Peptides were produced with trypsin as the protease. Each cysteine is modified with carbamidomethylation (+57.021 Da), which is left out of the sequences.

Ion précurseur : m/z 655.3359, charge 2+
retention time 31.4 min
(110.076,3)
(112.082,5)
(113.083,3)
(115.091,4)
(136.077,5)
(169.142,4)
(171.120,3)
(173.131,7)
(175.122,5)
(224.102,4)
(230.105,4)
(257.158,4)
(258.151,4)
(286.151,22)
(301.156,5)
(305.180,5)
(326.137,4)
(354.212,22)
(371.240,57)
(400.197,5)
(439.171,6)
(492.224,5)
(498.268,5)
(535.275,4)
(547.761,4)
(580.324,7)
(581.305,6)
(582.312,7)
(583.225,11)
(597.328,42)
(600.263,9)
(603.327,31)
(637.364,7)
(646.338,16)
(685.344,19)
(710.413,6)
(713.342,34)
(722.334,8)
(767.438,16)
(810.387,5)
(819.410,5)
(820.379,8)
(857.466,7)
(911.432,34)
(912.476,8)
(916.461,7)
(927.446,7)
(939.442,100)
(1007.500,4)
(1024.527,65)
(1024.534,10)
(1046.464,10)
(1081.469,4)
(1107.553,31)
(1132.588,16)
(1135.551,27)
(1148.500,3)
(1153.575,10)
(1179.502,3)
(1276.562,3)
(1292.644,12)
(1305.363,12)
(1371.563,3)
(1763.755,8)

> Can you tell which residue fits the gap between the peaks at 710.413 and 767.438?
gap=57.025; residue=glycine (G); residue mass=57.021

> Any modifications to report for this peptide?
Yes, the peptide bears acetylation on the N-terminus.

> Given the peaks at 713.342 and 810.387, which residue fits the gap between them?
The spacing of 97.045 matches proline (P), whose residue mass is 97.053.

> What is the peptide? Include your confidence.
[Acetyl]-SRPCGLPEPVR
P(correct): 99%
Close rivals: n/a

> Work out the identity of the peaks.
y1	175.12
y2-NH3	257.16
a2	258.15
b2	286.15
y3-NH3	354.21
y3	371.24
y10-NH3^2+	582.31
b5-NH3	583.23
y5	597.33
b5	600.26
parent-H2O^2+	646.34
a6	685.34
y6	710.41
b6	713.34
y7	767.44
b7	810.39
b8	939.44
y9-NH3	1007.50
y9	1024.53
b10	1135.55

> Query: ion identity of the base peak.
The annotation at m/z 939.442 is b8, which stands for the first 8 residues (SRPCGLPE), charge 1+.